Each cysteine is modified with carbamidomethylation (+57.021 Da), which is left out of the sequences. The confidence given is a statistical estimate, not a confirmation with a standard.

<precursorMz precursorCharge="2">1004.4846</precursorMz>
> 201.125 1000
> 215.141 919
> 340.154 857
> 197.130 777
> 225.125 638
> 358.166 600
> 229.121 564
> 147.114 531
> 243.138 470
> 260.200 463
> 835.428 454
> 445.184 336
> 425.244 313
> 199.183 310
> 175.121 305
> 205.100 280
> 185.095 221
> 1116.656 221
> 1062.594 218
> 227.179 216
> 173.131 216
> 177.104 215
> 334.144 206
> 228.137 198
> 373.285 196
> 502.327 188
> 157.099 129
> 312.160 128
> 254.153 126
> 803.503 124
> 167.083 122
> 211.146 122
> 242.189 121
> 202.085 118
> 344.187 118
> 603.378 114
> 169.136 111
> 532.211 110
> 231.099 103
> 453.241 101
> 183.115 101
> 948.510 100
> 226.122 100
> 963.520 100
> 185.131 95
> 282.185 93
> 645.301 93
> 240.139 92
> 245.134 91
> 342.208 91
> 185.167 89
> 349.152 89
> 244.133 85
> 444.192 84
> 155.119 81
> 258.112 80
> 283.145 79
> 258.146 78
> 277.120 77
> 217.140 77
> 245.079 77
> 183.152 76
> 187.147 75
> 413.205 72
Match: IEVKN(deam)YSIY(ph)EWELLK [95%]
Formula: C92H139N18O30P | Calculated mass: 2006.9642 Da | Explained intensity: 29% | Order taken from the database: I1-E2, K4-S7, Y9-W11
Peak annotations: 147.114 = y1, 215.141 = a2, 225.125 = b2-H2O, 242.189 = y2-H2O, 243.138 = b2, 260.200 = y2, 342.208 = b3, 373.285 = y3, 502.327 = y4, 835.428 = b7, 948.510 = b8

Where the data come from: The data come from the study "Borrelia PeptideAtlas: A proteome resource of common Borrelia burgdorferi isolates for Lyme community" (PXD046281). Source organism: Borreliella burgdorferi. Experimental condition: strain: B31; time: stationary phase; method: Q Exactive.